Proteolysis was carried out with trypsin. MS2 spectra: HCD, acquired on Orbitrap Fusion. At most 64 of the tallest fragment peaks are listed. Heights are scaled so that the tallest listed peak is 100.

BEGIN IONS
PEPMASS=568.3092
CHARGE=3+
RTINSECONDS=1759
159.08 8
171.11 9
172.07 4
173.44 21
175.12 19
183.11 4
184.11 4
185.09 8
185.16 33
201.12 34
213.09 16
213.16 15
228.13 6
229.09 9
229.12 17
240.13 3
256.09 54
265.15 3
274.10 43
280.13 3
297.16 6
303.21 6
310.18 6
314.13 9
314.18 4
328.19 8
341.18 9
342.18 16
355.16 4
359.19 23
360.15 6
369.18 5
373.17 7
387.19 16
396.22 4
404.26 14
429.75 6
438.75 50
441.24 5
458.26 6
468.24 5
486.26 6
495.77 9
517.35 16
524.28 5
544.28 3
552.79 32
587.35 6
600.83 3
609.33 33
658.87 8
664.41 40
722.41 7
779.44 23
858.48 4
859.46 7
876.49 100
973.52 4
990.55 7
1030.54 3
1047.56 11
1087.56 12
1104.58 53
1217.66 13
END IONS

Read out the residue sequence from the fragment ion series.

Precursor m/z = 568.3092, charge = 3+, neutral mass = 1701.906 Da.

y-ion ladder, read starting at the C-terminus, from H2O plus a proton (19.018):
y1 175.12: +156.10 = R
y2 303.21: +128.09 = K
y3 404.26: +101.05 = T
y4 517.35: +113.09 = L/I
y5 664.41: +147.06 = F
y6 779.44: +115.03 = D
y7 876.49: +97.05 = P
y9 1047.56: +171.07 = maybe G + N; order not shown
y10 1104.58: +57.02 = G
y11 1217.66: +113.08 = L/I
Spacing between the final y ion and MH+: 485.25 = a gap (residues unknown)

b series read N-terminus first; origin at a proton (1.007):
b2 159.08: +158.07 = maybe A + S, or G + T; order not shown
b3 274.10: +115.02 = D
b4 387.19: +113.09 = L/I
b5 486.26: +99.07 = V

Sequence with mass gaps: [158.07]DLVLG[171.07]PDFLTKR. Read L as L or I.

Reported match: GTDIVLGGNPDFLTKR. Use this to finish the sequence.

158.07 Da is GT, whose residues add up to 158.069.
171.07 Da is GN, whose residues add up to 171.064.
Peptide mass: 1701.905 Da (calculated).

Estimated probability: 0.99
Peaks accounted for: b(2) 159.08, internal-LG 171.11, internal-GN 172.07, y(1) 175.12, internal-PD-CO 185.09, internal-IV-CO 185.16, internal-DI-CO 201.12, internal-PD 213.09, internal-IV 213.16, internal-LGG 228.13, internal-GGN 229.09, internal-DI 229.12, b(3)-H2O 256.09, b(3) 274.10, y(2) 303.21, internal-DIV 328.19, internal-LGGN 342.18, a(4) 359.19, internal-PDF 360.15, b(4)-H2O 369.18, b(4) 387.19, y(3) 404.26, y(7)-H2O^2+ 429.75, y(7)^2+ 438.75, a(5) 458.26, b(5)-H2O 468.24, b(5) 486.26, y(8)^2+ 495.77, y(4) 517.35, y(9)^2+ 524.28, y(10)-NH3^2+ 544.28, y(10)^2+ 552.79, y(11)-NH3^2+ 600.83, y(11)^2+ 609.33, y(12)^2+ 658.87, y(5) 664.41, y(6) 779.44, y(7)-H2O 858.48, y(7)-NH3 859.46, y(7) 876.49, y(9)-NH3 1030.54, y(9) 1047.56, y(10)-NH3 1087.56, y(10) 1104.58, y(11) 1217.66